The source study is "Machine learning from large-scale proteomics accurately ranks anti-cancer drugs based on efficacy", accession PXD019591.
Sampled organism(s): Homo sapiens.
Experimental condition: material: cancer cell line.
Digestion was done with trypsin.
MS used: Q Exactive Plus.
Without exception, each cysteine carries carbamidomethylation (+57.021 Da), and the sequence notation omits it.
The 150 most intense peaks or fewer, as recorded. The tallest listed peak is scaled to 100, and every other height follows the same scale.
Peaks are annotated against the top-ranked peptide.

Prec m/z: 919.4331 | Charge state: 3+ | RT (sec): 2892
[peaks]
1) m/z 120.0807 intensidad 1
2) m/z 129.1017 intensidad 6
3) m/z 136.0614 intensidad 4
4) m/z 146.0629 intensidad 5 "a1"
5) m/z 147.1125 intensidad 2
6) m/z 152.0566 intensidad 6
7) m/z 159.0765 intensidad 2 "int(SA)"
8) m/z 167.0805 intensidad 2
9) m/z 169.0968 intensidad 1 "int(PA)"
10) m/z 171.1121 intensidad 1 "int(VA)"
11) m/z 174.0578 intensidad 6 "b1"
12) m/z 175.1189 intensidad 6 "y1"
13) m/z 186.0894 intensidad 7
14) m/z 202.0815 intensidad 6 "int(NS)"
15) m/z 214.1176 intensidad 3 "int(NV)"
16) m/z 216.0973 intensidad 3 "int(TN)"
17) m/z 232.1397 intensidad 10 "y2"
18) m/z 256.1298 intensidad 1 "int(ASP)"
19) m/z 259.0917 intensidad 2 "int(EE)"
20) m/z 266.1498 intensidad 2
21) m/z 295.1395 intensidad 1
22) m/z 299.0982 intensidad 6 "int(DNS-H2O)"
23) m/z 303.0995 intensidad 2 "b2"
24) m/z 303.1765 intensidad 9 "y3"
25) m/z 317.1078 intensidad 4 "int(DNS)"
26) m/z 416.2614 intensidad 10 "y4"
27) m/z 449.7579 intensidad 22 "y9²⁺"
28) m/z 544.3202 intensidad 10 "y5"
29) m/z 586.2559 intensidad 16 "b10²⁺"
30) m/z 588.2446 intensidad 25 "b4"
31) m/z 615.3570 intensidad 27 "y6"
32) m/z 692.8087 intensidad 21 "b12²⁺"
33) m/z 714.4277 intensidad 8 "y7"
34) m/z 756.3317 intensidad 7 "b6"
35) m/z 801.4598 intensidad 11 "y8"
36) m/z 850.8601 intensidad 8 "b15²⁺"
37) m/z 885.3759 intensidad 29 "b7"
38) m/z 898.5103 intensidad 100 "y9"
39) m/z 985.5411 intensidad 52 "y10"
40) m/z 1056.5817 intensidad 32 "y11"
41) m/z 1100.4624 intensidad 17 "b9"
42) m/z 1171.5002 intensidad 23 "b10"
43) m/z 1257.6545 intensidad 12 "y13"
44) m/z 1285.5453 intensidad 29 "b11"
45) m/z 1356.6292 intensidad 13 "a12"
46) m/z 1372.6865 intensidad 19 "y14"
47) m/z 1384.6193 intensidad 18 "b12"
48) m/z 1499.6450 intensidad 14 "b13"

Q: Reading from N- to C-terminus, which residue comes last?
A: The residue is arginine (R).

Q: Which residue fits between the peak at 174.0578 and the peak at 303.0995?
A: Spacing 129.0417 -> glutamate (E), residue mass 129.0426.

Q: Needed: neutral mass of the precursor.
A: 2755.277 Da = 3 × (m/z − 1.00728).

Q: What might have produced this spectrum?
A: (ac)-MEERPAETNANVDNSASPSVAQLAGR
ID confidence: almost certain, 99%
Also possible: nothing close

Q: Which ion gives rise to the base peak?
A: The annotation at m/z 898.5103 is y9, which stands for the last 9 residues (PSVAQLAGR), charge 1+.

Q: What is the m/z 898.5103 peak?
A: The peak at m/z 898.5103 is assigned to y9, which represents the last 9 residues (PSVAQLAGR), charge 1+.

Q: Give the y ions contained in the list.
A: y1, y2, y3, y4, y5, y6, y7, y8, y9, y10, y11, y13 and y14.

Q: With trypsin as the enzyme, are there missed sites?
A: It has none.